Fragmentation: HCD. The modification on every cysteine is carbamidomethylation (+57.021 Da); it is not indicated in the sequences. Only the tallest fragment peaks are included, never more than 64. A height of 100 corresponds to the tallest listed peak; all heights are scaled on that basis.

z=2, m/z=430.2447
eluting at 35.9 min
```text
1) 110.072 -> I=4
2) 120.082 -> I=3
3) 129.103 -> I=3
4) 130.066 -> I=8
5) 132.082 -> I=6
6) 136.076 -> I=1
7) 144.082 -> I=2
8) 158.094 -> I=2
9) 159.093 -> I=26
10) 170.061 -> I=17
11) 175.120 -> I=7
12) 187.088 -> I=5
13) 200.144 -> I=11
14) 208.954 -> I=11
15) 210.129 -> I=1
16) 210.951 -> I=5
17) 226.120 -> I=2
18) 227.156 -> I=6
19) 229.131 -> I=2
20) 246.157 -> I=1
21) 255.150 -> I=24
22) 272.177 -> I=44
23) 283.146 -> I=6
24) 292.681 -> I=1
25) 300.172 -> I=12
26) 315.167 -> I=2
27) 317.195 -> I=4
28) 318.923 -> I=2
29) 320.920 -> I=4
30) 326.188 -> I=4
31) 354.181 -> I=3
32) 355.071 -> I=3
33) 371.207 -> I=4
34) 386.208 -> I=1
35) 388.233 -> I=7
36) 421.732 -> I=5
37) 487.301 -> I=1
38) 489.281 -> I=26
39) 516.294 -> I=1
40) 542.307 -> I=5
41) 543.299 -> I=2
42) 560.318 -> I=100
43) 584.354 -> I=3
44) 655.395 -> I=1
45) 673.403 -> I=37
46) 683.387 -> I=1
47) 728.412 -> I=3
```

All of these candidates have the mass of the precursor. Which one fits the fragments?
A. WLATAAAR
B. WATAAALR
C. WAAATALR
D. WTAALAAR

A
Tally of matched b and y ions: 10 for A, 2 for B, 2 for C and 5 for D.

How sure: firm
Ion assignments:
y1+: 175.12
y2+: 246.16
y3+: 317.20
y4+: 388.23
y5+: 489.28
y6+: 560.32
y7+: 673.40
b2+: 300.17
b3+: 371.21
b5+: 543.30
y1-NH3+: 158.09
y2-NH3+: 229.13
y6-H2O+: 542.31
y7-H2O+: 655.40
a2+: 272.18
parent-NH3++: 421.73
ATAA internal: 315.17
imm. W: 159.09